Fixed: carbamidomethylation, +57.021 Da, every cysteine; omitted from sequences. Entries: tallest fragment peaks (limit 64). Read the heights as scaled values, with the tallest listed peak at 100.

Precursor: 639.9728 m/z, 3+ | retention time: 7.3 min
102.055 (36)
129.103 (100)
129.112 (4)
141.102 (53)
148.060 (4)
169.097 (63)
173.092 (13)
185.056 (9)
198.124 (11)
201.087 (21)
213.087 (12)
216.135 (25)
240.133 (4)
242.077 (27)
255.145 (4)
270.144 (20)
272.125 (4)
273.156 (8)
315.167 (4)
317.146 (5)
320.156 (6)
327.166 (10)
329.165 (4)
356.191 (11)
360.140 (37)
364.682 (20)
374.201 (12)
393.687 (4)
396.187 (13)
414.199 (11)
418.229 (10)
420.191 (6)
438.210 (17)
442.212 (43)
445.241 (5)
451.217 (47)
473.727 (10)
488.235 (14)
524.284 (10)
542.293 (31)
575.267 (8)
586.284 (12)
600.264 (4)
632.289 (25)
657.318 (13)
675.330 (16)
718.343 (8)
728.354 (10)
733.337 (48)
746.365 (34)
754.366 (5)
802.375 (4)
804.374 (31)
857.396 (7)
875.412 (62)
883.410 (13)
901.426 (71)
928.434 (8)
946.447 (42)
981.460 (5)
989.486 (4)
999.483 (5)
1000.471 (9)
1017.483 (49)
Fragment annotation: 102.055 (immonium E) | 148.060 (y1) | 169.097 (b2-NH3) | 173.092 (internal TA) | 198.124 (internal SK-H2O) | 201.087 (internal AE) | 213.087 (internal PD) | 216.135 (internal SK) | 240.133 (internal AAP) | 255.145 (internal GSK-H2O) | 270.144 (internal PAT) | 272.125 (internal AEA) | 273.156 (internal GSK) | 315.167 (b3) | 317.146 (internal ATGS) | 327.166 (internal PATG) | 329.165 (b7-H2O 2+) | 360.140 (y3) | 364.682 (b8-H2O 2+) | 374.201 (internal TGSK) | 393.687 (y8-H2O 2+) | 414.199 (internal PATGS) | 438.210 (b9 2+) | 442.212 (y9-H2O 2+) | 451.217 (y9 2+) | 473.727 (b10 2+) | 488.235 (y4) | 542.293 (internal PATGSK) | 575.267 (y5) | 632.289 (y6) | 657.318 (b7-H2O) | 675.330 (b7) | 728.354 (b8-H2O) | 733.337 (y7) | 746.365 (b8) | 802.375 (y17 2+) | 804.374 (y8) | 857.396 (b9-H2O) | 875.412 (b9) | 883.410 (y9-H2O) | 901.426 (y9) | 928.434 (b10-H2O) | 946.447 (b10) | 989.486 (a11) | 999.483 (b11-H2O) | 1017.483 (b11)
Proposed peptide: KGEGTTTAEAAPATGSKPDE, very high
Modifications: none; Theoretical neutral mass: 1916.8963 Da; Precursor mass error: +0.1 ppm; Backbone bonds with an ion: 13 of 19; Source protein: Neuromodulin (GAP43, P17677); Protein's organism: Homo sapiens

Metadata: In terms of species, the sample is from Homo sapiens. Sample details: run type: fraction series; material: post-mortem brain tissue; clinical group: dementia; fraction: ERLIC fraction 13. Fragmented using HCD.